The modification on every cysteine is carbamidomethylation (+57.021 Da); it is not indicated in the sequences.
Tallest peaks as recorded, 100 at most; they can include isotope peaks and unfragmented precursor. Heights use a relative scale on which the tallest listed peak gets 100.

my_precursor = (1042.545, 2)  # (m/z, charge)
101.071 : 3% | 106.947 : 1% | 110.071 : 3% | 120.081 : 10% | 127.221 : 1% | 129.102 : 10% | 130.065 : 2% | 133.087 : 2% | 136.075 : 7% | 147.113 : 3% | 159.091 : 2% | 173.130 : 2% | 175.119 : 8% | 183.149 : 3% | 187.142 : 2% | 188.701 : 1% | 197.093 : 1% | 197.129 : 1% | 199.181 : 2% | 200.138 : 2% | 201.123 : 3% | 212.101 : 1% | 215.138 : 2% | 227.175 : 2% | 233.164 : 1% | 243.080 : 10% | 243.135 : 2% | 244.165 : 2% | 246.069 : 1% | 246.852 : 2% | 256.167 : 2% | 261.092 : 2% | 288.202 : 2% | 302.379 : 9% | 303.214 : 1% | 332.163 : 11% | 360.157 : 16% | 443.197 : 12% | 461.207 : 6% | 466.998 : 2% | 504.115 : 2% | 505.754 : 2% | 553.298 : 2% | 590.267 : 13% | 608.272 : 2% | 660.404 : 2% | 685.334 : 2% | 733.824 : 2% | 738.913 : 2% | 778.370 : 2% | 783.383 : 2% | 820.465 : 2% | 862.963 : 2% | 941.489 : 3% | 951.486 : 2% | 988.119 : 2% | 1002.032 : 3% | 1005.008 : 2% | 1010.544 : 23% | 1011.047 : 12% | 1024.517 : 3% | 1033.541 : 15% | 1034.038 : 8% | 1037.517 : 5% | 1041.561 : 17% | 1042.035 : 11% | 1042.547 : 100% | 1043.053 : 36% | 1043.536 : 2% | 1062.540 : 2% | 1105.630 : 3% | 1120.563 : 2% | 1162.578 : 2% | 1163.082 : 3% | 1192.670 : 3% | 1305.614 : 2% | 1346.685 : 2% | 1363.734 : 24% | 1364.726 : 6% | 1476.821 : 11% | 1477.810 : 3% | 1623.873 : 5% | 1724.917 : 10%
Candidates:
  (ac)-M(ox)AVTFIGNSTAIQELFKR	99%
PTMs: acetylation on the N-terminus and oxidation on M1
Molecular formula: C93H150N24O28S
Calculated mass: 2083.0772 Da
Bond coverage: 11 of 17
Source protein: Tubulin beta chain (TUBB, P07437)
Protein's organism: Homo sapiens
Peaks accounted for:
* 1042.547 = p++
* 1043.053 = p++ M+1
* 1363.734 = y12
* 1010.544 = p-CH4SO++
* 360.157 = b3
* 1033.541 = p-H2O++
* 590.267 = b5-H2O
* 1011.047 = p-CH4SO++ M+1
* 443.197 = b4-H2O
* 1476.821 = y13
* 332.163 = a3
* 120.081 = Imm-F
* 1724.917 = y15
* 243.080 = b2-H2O
* 1034.038 = p-H2O++ M+1
* 175.119 = y1
* 461.207 = b4
* 1364.726 = y12 M+1
* 1623.873 = y14
* 201.123 = VT internal
* 1105.630 = y9
* 1192.670 = y10
* 101.071 = Imm-Q
* 862.963 = y15++
* 215.138 = EL-CO internal
* 820.465 = y6
* 1346.685 = y12-NH3
* 243.135 = EL internal
* 261.092 = b2
* 778.370 = b7
* 608.272 = b5
* 738.913 = y13++
* 173.130 = VT-CO internal
* 303.214 = y2
* 197.093 = b2-CH4SO

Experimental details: The specimen is from Homo sapiens. Recorded for this sample: material: cultured breast cancer cells. Proteolytic enzyme: trypsin. Fragmentation method: HCD.